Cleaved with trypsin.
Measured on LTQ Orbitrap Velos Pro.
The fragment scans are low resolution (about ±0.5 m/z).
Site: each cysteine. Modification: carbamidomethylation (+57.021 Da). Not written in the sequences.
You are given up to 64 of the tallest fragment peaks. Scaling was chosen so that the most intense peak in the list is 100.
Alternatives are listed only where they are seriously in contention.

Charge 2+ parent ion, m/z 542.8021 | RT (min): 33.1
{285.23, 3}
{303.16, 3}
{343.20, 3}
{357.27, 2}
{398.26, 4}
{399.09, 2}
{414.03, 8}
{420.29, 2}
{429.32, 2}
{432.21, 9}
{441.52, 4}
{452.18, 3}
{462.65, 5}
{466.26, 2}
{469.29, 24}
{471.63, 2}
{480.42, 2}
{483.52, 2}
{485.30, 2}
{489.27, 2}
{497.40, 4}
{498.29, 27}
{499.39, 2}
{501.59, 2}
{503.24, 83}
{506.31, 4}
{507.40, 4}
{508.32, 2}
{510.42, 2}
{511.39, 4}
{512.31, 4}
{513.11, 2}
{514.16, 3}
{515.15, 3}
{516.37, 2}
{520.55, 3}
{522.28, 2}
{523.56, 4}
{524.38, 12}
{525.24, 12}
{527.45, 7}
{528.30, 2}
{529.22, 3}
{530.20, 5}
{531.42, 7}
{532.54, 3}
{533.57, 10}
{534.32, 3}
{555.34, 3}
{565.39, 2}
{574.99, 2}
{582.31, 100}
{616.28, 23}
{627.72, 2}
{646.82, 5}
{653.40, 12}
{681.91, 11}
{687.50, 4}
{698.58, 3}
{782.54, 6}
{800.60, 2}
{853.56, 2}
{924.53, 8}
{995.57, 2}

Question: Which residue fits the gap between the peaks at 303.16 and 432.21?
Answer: With a residue mass of 129.04, glutamate (E) matches the gap of 129.05.

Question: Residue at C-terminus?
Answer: A = alanine.

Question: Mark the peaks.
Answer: 303.16 [y4+]; 398.26 [b4+]; 432.21 [y5+]; 452.18 [b5-NH3+]; 469.29 [b5+]; 485.30 [y6-H2O+]; 503.24 [y6+]; 533.57 [precursor-H2O++]; 582.31 [b6+]; 616.28 [y7+]; 653.40 [b7+]; 687.50 [y8+]; 853.56 [b9+]; 924.53 [b10+]; 995.57 [b11+]

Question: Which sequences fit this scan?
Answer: GVQLAIAEAAAA (prob. 0.99)

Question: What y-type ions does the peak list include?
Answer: y4, y5, y6, y7 and y8.

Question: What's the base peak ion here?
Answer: m/z 582.31 = b6+; the first 6 residues (GVQLAI), charge 1+.